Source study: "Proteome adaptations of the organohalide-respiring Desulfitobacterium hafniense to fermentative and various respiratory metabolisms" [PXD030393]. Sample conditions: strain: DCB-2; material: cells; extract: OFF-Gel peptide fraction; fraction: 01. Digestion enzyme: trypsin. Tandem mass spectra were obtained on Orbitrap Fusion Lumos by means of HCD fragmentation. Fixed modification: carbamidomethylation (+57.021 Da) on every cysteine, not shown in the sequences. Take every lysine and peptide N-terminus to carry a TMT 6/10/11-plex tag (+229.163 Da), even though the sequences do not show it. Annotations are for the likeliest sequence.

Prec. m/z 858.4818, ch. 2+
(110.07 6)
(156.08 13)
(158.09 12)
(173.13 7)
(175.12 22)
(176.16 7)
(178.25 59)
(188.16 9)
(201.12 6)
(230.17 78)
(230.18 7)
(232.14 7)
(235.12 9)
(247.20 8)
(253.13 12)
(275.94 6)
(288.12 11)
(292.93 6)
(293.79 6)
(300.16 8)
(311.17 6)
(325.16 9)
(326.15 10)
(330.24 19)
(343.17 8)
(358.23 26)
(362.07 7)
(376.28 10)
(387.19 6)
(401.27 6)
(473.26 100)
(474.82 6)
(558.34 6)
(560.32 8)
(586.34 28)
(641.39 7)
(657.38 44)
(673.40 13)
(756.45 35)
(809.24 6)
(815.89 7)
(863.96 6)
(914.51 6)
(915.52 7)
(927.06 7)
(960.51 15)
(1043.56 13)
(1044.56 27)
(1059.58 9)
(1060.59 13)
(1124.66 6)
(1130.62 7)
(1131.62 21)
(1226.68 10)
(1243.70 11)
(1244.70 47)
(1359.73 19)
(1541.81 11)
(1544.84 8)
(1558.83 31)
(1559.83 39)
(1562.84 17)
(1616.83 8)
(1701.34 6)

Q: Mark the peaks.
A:
- y1 +R, 175.12
- y2 +G, 232.14
- y5 +SIQ, 560.32
- y6 +I, 673.40
- y9 +TGE, 960.51
- y10 +V, 1059.58
- y11 +A, 1130.62
- b1 +Q, 358.23
- b2 +D, 473.26
- b3 +I, 586.34
- b4 +A, 657.38
- b5 +V, 756.45
- b7 +TG, 914.51
- b8 +E, 1043.56
- y1-NH3, 158.09
- y3-NH3, 343.17
- y12-NH3, 1226.68
- a1, 330.24
- a3, 558.34
- TGE internal, 288.12
- DIA internal, 300.16
- VTGE internal, 387.19
- cleaved tag, 230.17
- b7+i, 915.52

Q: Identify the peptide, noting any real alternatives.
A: QDIAVTGEISIQGR
Confidence: high, 99%

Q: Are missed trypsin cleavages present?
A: No site was missed.

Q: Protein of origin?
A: endopeptidase La (Dhaf_4930, B8G0I8), residues 583 to 596.

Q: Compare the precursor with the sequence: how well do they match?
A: m/z calculated: 858.4781. Resulting error: +4.3 ppm.

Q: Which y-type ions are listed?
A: y1, y2, y5, y6, y9, y10 and y11.